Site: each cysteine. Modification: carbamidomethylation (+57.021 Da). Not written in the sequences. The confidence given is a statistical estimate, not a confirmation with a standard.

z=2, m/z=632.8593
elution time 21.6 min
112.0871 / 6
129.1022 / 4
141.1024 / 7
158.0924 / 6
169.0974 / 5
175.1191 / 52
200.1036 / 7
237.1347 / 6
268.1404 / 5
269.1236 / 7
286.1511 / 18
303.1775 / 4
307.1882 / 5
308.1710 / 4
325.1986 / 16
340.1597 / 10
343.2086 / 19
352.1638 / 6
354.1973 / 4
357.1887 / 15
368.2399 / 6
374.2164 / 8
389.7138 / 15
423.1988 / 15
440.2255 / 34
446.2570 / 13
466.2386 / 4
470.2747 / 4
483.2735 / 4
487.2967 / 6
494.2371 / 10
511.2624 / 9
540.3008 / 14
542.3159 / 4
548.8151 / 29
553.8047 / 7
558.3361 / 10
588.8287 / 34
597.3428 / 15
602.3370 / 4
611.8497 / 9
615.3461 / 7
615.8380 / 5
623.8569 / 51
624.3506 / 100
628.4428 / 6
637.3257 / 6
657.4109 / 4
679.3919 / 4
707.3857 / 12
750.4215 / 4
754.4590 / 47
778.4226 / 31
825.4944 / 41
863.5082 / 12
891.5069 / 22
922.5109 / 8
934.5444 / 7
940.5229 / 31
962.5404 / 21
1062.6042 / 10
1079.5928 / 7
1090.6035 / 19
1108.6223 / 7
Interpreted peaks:
p-NH3++ 624.3506
y1 175.1191
p-H2O++ 623.8569
y7 754.4590
y8 825.4944
b4 440.2255
y11-NH3++ 588.8287
b8 778.4226
y9 940.5229
y10++ 548.8151
b9 891.5069
b10 962.5404
b11 1090.6035
y2-NH3 286.1511
b3 325.1986
y3-NH3 357.1887
y11++ 597.3428
b4-NH3 423.1988
b8++ 389.7138
y10-NH3++ 540.3008
b9++ 446.2570
b7 707.3857
a9 863.5082
a11 1062.6042
b5-NH3 494.2371
y5 558.3361
b5 511.2624
y3 374.2164
y9-H2O 922.5109
a2 141.1024
y10-NH3 1079.5928
int(AQ) 200.1036
a10 934.5444
y1-NH3 158.0924
imm R-NH3 112.0871
y4 487.2967
b3-H2O 307.1882
b2 169.0974
a8 750.4215
y2 303.1775
a7 679.3919
b3-NH3 308.1710
y6 657.4109
b7++ 354.1973
y4-NH3 470.2747
Likeliest peptide: APRDAPVALAQR
Estimated confidence: almost certain
Molecular formula: C54H93N19O16
Theoretical neutral mass: 1263.7048 Da
Bonds covered: 11 of 11
Precursor neutral mass: 1263.704 Da
Residues the ladder does not order: none

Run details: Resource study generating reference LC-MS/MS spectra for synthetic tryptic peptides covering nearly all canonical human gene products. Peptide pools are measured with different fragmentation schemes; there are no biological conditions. Peptides were fragmented with HCD. The sample consists of synthetic peptides.